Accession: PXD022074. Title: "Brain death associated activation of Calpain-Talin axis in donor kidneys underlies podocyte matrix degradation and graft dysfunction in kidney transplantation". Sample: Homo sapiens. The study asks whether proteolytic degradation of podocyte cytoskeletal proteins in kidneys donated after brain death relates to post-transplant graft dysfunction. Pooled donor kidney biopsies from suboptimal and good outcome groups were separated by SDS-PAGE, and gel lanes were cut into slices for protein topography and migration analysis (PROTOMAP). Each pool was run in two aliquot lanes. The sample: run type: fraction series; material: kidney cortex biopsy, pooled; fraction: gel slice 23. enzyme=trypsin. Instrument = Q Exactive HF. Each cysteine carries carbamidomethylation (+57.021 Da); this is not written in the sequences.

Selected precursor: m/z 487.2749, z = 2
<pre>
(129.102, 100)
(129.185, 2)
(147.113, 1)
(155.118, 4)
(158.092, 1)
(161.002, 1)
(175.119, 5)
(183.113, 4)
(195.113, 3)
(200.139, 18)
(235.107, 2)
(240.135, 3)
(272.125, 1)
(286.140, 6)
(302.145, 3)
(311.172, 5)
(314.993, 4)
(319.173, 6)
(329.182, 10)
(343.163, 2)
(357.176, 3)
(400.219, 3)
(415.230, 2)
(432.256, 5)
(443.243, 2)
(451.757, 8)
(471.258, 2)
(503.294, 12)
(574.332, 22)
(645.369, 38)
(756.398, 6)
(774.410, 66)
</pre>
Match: AKEAAALGSR 0.99
Chemical formula: C40H72N14O14
Monoisotopic mass: 972.5352 Da
Precursor error: +0.0 ppm
Share of listed intensity explained: 63%
Bond coverage: 8 of 9
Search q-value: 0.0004
From protein: V-type proton ATPase subunit G 1 (ATP6V1G1, O75348)
Order not fixed by the main ion series: G8-S9
Peak labels: y1-NH3 (158.092), y1 (175.119), b2-NH3 (183.113), b2 (200.139), internal EAA (272.125), y3-NH3 (302.145), b3-H2O (311.172), y3 (319.173), b3 (329.182), internal EAAA (343.163), b4 (400.219), y4-NH3 (415.230), y4 (432.256), y9-NH3^2+ (443.243), y9^2+ (451.757), b5 (471.258), y5 (503.294), y6 (574.332), y7 (645.369), y8-H2O (756.398), y8 (774.410)